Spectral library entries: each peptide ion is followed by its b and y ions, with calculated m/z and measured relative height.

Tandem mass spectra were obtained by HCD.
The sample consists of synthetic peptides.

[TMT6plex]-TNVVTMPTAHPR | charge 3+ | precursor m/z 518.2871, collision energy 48
peak 175.119 120 "y1"
peak 205.119 10 "y3++"
peak 272.172 280 "y2"
peak 331.218 160 "b1"
peak 339.688 30 "y6++"
peak 409.231 60 "y3"
peak 445.261 999 "b2"
peak 480.268 120 "y4"
peak 544.329 749 "b3"
peak 581.315 180 "y5"
peak 643.398 230 "b4"
peak 678.368 320 "y6"
peak 744.445 80 "b5"
peak 809.409 30 "y7"
peak 910.456 40 "y8"

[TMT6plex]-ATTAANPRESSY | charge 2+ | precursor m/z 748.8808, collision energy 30
peak 182.081 60 "y1"
peak 269.113 90 "y2"
peak 301.207 559 "b1"
peak 356.145 60 "y3"
peak 402.255 290 "b2"
peak 503.303 180 "b3"
peak 506.790 400 "b8++"
peak 571.312 240 "b9++"
peak 574.340 210 "b4"
peak 614.828 150 "b10++"
peak 645.377 320 "b5"
peak 658.344 370 "b11++"
peak 738.342 290 "y6"
peak 759.420 999 "b6"
peak 852.385 110 "y7"
peak 923.422 150 "y8"
peak 994.459 150 "y9"
peak 1095.506 190 "y10"
peak 1196.554 320 "y11"

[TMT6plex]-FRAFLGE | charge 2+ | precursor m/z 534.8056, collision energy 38
peak 148.060 500 "y1"
peak 205.082 999 "y2"
peak 318.166 115 "y3"
peak 376.226 538 "b4++"
peak 377.239 135 "b1"
peak 432.768 307 "b5++"
peak 461.279 384 "b6++"
peak 533.340 38 "b2"
peak 604.377 58 "b3"
peak 692.373 96 "y6"
peak 751.445 192 "b4"
peak 864.529 96 "b5"
peak 921.551 77 "b6"

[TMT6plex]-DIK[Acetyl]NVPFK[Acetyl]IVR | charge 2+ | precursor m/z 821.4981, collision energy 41
peak 175.119 470 "y1"
peak 274.187 100 "y2"
peak 345.197 999 "b1"
peak 387.271 30 "y3"
peak 421.253 30 "b5++"
peak 458.281 200 "b2"
peak 557.377 40 "y4"
peak 628.387 350 "b3"
peak 704.445 20 "y5"
peak 742.430 490 "b4"
peak 801.498 190 "y6"
peak 841.498 250 "b5"
peak 900.567 50 "y7"
peak 938.551 10 "b6"
peak 1014.609 40 "y8"
peak 1085.619 30 "b7"
peak 1184.715 20 "y9"
peak 1297.799 20 "y10"

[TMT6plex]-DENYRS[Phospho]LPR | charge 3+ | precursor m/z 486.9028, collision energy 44
peak 136.589 20 "y2++"
peak 175.119 999 "y1"
peak 193.132 30 "y3++"
peak 272.172 869 "y2"
peak 276.631 30 "y4++"
peak 345.197 799 "b1"
peak 385.256 260 "y3"
peak 474.240 679 "b2"
peak 537.726 10 "b6++"
peak 588.283 739 "b3"
peak 751.346 170 "b4"
peak 907.447 20 "b5"

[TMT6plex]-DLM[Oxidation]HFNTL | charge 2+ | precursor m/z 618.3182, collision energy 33
peak 132.102 30 "y1"
peak 233.150 110 "y2"
peak 345.197 100 "b1"
peak 347.193 40 "y3"
peak 371.691 849 "b4++"
peak 445.226 400 "b5++"
peak 458.281 110 "b2"
peak 494.261 40 "y4"
peak 502.247 999 "b6++"
peak 552.771 270 "b7++"
peak 605.317 440 "b3"
peak 631.320 50 "y5"
peak 742.376 450 "b4"
peak 889.444 130 "b5"
peak 1003.487 20 "b6"

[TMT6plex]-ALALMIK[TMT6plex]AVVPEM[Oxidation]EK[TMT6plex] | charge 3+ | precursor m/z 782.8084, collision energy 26
peak 301.207 30 "b1"
peak 376.276 40 "y1"
peak 414.291 30 "b2"
peak 439.728 50 "y5++"
peak 485.328 20 "b3"
peak 598.413 10 "b4"
peak 600.401 90 "b7++"
peak 635.920 80 "b8++"
peak 652.354 20 "y3"
peak 685.454 360 "b9++"
peak 729.453 30 "b5"
peak 734.988 999 "b10++"
peak 752.944 70 "y9++"
peak 809.486 40 "y10++"
peak 842.537 30 "b6"
peak 848.036 40 "b12++"
peak 875.006 40 "y11++"
peak 878.449 450 "y5"
peak 931.548 40 "y12++"
peak 967.067 40 "y13++"
peak 977.518 120 "y6"
peak 986.075 30 "b14++"
peak 1023.609 50 "y14++"
peak 1076.586 20 "y7"
peak 1147.623 40 "y8"
peak 1468.969 30 "b10"